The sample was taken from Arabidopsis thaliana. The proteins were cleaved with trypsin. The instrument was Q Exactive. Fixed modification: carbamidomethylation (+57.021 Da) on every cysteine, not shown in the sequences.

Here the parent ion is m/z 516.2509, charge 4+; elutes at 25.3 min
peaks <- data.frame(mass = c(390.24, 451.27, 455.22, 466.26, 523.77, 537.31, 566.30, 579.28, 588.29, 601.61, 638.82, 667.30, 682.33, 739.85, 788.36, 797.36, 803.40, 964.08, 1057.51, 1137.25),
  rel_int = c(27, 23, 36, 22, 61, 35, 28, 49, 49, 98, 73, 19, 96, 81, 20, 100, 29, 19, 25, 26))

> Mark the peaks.
y4 = 390.24; b4-H2O = 451.27; y12 3+ = 455.22; y8 2+ = 466.26; y9 2+ = 523.77; y5 = 537.31; b5-H2O = 566.30; y10-H2O 2+ = 579.28; y10 2+ = 588.29; y11 2+ = 638.82; y12 2+ = 682.33; y13 2+ = 739.85; y14-H2O 2+ = 788.36; y14 2+ = 797.36; y7 = 803.40

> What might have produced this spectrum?
QLQVDDSTEDKEHFTAAK 99%

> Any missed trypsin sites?
Yes, 1: after K11.

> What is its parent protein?
TSK-associating protein 1 (TSA1, F4ICX9), residues 317 to 334 (other genes whose proteins hold it: 2).

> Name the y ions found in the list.
y4, y5, y7, y8, y9, y10, y11, y12, y13 and y14.

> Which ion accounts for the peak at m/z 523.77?
m/z 523.77 corresponds to y9 2+, i.e. the last 9 residues (DKEHFTAAK), charge 2+.